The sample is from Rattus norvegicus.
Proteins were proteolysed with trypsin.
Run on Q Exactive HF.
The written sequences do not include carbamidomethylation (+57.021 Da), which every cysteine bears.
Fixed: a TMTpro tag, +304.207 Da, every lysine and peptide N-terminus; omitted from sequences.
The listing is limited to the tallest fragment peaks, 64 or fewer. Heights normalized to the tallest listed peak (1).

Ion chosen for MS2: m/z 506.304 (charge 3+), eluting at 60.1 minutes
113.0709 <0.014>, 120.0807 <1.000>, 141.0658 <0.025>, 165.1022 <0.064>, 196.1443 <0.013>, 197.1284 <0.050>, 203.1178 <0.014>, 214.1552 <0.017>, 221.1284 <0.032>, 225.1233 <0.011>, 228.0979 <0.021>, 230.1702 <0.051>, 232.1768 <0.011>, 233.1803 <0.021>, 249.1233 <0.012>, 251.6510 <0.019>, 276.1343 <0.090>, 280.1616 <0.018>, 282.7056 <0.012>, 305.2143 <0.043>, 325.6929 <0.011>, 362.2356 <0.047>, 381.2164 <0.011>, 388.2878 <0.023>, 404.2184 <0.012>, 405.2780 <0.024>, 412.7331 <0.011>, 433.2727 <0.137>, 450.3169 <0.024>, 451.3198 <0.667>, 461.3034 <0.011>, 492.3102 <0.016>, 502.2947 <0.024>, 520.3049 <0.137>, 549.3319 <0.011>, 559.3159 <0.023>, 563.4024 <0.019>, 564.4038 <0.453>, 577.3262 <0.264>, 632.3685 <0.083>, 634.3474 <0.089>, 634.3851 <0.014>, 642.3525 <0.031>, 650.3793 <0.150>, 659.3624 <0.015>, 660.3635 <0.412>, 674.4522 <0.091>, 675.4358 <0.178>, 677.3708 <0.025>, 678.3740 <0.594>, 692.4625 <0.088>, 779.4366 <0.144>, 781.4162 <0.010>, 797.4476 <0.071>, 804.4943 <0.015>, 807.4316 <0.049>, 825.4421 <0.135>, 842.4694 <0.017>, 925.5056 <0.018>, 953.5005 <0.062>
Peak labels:
451.3198  y1
564.4038  y2
282.7056  y2(2+)
692.4625  y3
362.2356  b1
433.2727  b2
520.3049  b3
577.3262  b4
678.3740  b5
825.4421  b6
953.5005  b7
674.4522  y3-18
675.4358  y3-17
502.2947  b3-18
559.3159  b4-18
660.3635  b5-18
807.4316  b6-18
405.2780  a2
492.3102  a3
549.3319  a4
650.3793  a5
797.4476  a6
925.5056  a7
221.1284  internal TF-28
249.1233  internal TF
276.1343  internal FQ
120.0807  imm(F)
305.2143  tag ion
What it could be:
#1 GASGTFQLK (prob. 99%)
Calculated monoisotopic mass: 1515.8906 Da | Intensity explained: 84% | Bonds covered: 8 of 8 | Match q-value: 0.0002 | From protein: Heterochromatin protein 1-binding protein 3 (Hp1bp3, Q6P747) | Position in protein: 319-327 | Taxon: Rattus norvegicus | Order not shown by the fragments: none